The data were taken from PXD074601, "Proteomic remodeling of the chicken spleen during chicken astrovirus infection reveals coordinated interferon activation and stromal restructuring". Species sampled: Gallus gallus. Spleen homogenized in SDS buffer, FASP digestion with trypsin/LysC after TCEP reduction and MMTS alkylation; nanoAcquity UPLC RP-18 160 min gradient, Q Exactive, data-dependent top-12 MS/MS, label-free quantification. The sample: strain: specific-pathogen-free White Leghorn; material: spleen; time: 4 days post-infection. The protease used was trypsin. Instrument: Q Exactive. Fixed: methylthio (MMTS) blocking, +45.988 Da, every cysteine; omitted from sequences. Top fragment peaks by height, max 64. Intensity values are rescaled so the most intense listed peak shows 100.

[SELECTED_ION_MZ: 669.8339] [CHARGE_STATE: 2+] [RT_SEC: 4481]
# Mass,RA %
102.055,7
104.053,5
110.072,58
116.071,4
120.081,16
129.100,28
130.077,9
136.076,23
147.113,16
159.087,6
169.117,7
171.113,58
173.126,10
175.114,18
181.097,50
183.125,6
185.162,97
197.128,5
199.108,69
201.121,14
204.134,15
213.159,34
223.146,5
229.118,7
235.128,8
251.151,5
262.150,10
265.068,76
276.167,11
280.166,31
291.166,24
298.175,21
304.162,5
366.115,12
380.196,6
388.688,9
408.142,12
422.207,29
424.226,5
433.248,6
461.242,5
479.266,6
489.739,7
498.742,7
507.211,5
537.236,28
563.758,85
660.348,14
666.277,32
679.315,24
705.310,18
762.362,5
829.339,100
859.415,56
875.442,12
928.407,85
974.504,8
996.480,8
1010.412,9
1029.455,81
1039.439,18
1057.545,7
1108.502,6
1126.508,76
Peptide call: IVPTVYEDMSGK
Probability correct: 99%
Chemical formula: C59H95N13O20S; Theoretical neutral mass: 1337.6537 Da; Cleavages seen: 10 of 11; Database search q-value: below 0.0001; Source protein: Endoplasmic reticulum-Golgi intermediate compartment protein (ERGIC1, A0A8V0Y0C2); Protein's organism: Gallus gallus; Precursor neutral mass: 1337.653 Da; Stretches of unproven order: I1-V2
Interpreted peaks: y1 = 147.113, y2 = 204.134, y3 = 291.166, y4 = 422.207, y5 = 537.236, y6 = 666.277, y7 = 829.339, y8 = 928.407, y9 = 1029.455, y10 = 1126.508, y10(2+) = 563.758, b2 = 213.159, y10-H2O = 1108.502, a2 = 185.162, int. PT-CO = 171.113, int. PT-H2O = 181.097, int. VP = 197.128, int. PT = 199.108, int. VPT-H2O = 280.166, int. VPT = 298.175, int. YED = 408.142, int. PTVY = 461.242, int. VYED = 507.211, int. PTVYED = 705.310, E immonium = 102.055, M immonium = 104.053, Y immonium = 136.076